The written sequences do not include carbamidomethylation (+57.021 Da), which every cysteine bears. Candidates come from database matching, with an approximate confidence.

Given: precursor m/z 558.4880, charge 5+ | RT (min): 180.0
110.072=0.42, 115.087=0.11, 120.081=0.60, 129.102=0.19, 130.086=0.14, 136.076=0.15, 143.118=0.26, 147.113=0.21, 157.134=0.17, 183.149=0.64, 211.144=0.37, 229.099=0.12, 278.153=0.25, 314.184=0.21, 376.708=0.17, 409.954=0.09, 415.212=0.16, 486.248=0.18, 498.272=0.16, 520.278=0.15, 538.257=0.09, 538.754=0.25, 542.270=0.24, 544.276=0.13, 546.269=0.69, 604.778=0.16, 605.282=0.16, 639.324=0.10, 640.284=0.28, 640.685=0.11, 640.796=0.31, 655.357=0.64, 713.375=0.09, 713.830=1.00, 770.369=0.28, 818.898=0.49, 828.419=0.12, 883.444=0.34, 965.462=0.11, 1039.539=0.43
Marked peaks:
- 713.830: y12^2
- 546.269: y14^3
- 183.149: internal IP-CO
- 655.357: b6
- 120.081: F immonium
- 818.898: y14^2
- 1039.539: b10
- 110.072: H immonium
- 211.144: internal IP
- 883.444: b8
- 770.369: y13^2
- 278.153: y2
- 538.754: y9-NH3^2
- 542.270: b5
- 147.113: y1
- 129.102: y1-H2O
- 486.248: y4
- 157.134: a2
- 376.708: b7^2
- 605.282: y10^2 isotope
- 498.272: internal PMVGI
- 604.778: y10^2
- 415.212: y3
- 520.278: b10^2
- 136.076: Y immonium
- 130.086: y1-NH3
- 544.276: y24^5
- 229.099: internal PM
- 965.462: y8
- 538.257: y9-H2O^2
- 713.375: y6
Candidates:
1. AIYHGIPMVGIPLFADQHDNIAHMK, 0.99
Modified residues: none
Molecular formula: C127H194N34O33S2
Theoretical neutral mass: 2787.3989 Da

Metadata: Organism(s): Homo sapiens. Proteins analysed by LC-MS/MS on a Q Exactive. The peptide ions were fragmented by HCD.